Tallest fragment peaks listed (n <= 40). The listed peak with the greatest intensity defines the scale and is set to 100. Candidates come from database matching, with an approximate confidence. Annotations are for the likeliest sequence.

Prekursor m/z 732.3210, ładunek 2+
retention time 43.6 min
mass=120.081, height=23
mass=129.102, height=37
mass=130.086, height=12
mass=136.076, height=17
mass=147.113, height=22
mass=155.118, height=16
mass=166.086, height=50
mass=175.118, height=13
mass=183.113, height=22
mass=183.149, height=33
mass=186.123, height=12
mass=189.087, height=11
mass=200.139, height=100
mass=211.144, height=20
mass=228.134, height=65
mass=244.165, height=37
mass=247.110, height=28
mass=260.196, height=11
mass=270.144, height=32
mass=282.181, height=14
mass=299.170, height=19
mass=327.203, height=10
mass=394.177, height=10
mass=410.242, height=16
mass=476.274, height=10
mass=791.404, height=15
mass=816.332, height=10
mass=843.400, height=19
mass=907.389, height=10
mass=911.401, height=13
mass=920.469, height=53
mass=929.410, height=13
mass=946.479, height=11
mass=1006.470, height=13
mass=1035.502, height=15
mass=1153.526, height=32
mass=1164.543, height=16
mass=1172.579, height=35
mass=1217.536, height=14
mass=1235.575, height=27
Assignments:
y1 +R 175.118
y7 907.389
y9 +FY 1217.536
b2 +VM(+15.99) 247.110
b3 +F 394.177
y7-CH4SO 843.400
y9-CH4SO 1153.526
b2-CH4SO 183.113
F immonium 120.081
Y immonium 136.076
Best candidate: VM(+15.99)FYSTFYSM(+15.99)R
Probability correct: 90%
Alternatives: none in contention
Calculated mass: 1462.6261 Da | Mass error: +0.9 ppm | Matched intensity: 20% | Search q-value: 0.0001 | Observed mass: 1462.627 Da

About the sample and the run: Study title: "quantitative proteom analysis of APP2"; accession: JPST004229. Species of origin: Arabidopsis thaliana. The study examines how Rubisco large subunit (RbcL) in Arabidopsis is processed at its N-terminus by chloroplast aminopeptidases (MetAP1C, AMPP2) and the acetyltransferase GNAT7. It asks how disrupting this pathway affects Rubisco assembly, stimulation and stability. This dataset is a quantitative proteome analysis related to AMPP2. Proteolysis was carried out with trypsin. Spectra were acquired by HCD fragmentation; the instrument was Orbitrap Exploris 480.